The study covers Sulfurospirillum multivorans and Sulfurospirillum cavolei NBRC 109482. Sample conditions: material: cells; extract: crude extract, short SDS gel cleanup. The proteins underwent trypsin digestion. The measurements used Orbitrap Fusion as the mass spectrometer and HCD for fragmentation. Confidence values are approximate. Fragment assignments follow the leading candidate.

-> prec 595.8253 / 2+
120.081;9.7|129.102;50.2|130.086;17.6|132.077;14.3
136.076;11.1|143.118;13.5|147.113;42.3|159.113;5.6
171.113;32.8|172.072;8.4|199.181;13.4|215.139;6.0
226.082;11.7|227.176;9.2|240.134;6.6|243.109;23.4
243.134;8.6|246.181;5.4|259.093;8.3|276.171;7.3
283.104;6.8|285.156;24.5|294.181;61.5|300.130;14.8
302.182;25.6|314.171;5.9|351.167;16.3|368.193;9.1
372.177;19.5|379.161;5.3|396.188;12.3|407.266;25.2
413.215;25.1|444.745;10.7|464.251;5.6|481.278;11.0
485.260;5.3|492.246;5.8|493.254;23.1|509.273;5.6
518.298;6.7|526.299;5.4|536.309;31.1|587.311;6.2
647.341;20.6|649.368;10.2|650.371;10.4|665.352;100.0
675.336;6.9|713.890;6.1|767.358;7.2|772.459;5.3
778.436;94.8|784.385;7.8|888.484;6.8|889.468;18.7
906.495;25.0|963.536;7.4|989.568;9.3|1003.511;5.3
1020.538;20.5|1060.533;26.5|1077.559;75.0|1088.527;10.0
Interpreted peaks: y1 at 147.113 | y2 at 294.181 | y3 at 407.266 | y4 at 536.309 | y5 at 665.352 | y6 at 778.436 | y7 at 906.495 | y8 at 1020.538 | y9 at 1077.559 | b2 at 171.113 | b3 at 285.156 | b4 at 413.215 | b5 at 526.299 | b7 at 784.385 | y1-18 at 129.102 | y1-17 at 130.086 | y2-18 at 276.171 | y4-18 at 518.298 | y5-18 at 647.341 | y7-18 at 888.484 | y7-17 at 889.468 | y7-18(2+) at 444.745 | y8-17 at 1003.511 | y9-17 at 1060.533 | b4-17 at 396.188 | b5-17 at 509.273 | b7-17 at 767.358 | a2 at 143.118 | p-17(2+) at 587.311 | internal-GN at 172.072 | internal-IE-28 at 215.139 | internal-NQ at 243.109 | internal-IE at 243.134 | internal-EE at 259.093 | internal-GNQ at 300.130 | internal-IEE at 372.177 | internal-IEEI at 485.260 | immonium F at 120.081
Likeliest peptide: LGNQIEEIFK (99%)
Mods: none | Precursor error: +1.5 ppm | Explained intensity: 78% | Bond coverage: 9 of 9 | Protein match: DNA-directed RNA polymerase subunit beta (rpoB, A0AA86AJL6) | Residues: 1155-1164 | Precursor neutral mass: 1189.636 Da | Order not fixed by the main ion series: none